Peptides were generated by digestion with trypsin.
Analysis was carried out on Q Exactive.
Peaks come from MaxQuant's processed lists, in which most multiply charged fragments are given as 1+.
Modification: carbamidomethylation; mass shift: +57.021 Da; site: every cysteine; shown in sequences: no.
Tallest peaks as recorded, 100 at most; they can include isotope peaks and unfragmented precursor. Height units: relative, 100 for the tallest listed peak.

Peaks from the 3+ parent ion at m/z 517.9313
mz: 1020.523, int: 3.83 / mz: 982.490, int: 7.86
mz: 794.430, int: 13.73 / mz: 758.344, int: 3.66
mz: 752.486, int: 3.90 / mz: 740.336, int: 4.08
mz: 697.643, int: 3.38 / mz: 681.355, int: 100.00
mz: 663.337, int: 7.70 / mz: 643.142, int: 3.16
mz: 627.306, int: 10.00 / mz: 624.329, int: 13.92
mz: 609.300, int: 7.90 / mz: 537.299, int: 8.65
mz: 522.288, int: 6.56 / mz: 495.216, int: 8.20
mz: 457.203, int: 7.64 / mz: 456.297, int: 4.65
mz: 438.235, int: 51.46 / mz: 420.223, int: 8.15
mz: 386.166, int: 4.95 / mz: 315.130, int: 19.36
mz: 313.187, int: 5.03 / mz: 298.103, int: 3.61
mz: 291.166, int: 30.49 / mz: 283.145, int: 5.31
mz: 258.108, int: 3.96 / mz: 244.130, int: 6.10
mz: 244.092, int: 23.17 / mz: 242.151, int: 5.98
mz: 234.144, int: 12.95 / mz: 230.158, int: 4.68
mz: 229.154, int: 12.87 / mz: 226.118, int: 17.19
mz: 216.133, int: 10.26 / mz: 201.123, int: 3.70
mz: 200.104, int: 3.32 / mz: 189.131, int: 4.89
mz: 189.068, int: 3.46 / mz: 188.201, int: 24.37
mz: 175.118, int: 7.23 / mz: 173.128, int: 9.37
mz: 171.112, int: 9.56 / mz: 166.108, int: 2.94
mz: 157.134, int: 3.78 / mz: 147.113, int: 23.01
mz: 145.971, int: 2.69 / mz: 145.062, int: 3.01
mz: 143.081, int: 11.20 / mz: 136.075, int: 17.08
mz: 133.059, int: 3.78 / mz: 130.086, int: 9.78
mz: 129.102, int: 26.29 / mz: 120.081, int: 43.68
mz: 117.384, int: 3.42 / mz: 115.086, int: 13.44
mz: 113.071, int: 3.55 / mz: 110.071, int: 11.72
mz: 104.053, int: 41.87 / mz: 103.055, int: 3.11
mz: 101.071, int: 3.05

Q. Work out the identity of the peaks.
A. y7 = 681.355 | y4 = 438.235 | immonium F = 120.081 | immonium M = 104.053 | y3 = 291.166 | y1-H2O = 129.102 | DQ internal = 244.092 | y1 = 147.113 | ADQ internal = 315.130 | GSV-H2O internal = 226.118 | y6 = 624.329 | y8 = 794.430 | a2 = 115.086 | y2 = 234.144 | b2 = 143.081 | y2-H2O = 216.133 | b7 = 627.306 | y1-NH3 = 130.086 | IG internal = 171.112 | y5 = 537.299 | y4-H2O = 420.223 | b7-H2O = 609.300 | y10 = 982.490 | y7-H2O = 663.337 | b5 = 457.203 | GSV internal = 244.130 | AIG internal = 242.151 | QAI internal = 313.187 | b4 = 386.166 | b8-H2O = 740.336 | b3 = 258.108 | b8 = 758.344 | GM internal = 189.068 | QA internal = 200.104 | immonium Q = 101.071 | GS internal = 145.062

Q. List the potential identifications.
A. AADQAIGMIGSVFGSK
Probability correct: 99%
Other candidates: nothing close

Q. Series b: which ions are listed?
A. b2, b3, b4, b5, b7 and b8.

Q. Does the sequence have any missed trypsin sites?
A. None.